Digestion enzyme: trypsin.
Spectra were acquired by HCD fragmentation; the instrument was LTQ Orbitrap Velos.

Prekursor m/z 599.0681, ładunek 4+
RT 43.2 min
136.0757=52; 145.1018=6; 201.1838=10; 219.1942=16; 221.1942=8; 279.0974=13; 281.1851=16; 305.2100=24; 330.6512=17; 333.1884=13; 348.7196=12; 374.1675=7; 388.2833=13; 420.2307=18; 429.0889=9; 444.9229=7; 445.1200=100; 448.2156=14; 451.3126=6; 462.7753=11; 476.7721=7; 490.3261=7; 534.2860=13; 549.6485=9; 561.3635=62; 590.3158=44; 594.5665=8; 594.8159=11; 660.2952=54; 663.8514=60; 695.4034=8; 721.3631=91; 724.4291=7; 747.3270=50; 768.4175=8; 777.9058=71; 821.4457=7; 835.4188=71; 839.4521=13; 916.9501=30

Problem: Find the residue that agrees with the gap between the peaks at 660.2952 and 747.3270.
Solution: The gap comes to 87.0318. The residue that fits is serine (S), residue mass 87.0320.

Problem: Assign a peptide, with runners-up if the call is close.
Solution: {"AGK(+304.21)YDLDFK(+304.21)SPDDASR": 0.99}

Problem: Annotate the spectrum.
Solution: {"136.08": "immonium Y", "279.10": "internal YD", "281.19": "b3++", "305.21": "whole tag", "330.65": "y6++", "333.19": "y3+", "374.17": "y7++", "420.23": "b5++", "448.22": "y4+", "476.77": "b6++", "490.33": "internal GK(+304.21)", "534.29": "b7++", "549.65": "b9+++", "561.36": "b3+", "590.32": "y8++", "594.57": "prec-H2O++++", "594.82": "prec-NH3++++", "660.30": "y6+", "663.85": "y9++", "695.40": "internal DFK(+304.21)", "721.36": "y10++", "724.43": "b4+", "747.33": "y7+", "768.42": "internal GK(+304.21)YD", "777.91": "y11++", "821.45": "b5-H2O+", "835.42": "y12++", "839.45": "b5+", "916.95": "y13++"}

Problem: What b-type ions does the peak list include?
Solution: b3, b4, b5, b6, b7 and b9.

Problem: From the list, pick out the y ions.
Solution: y3, y4, y6, y7, y8, y9, y10, y11, y12 and y13.

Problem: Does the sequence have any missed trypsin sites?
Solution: Cleavage was missed after K3 and K9, for a total of 2.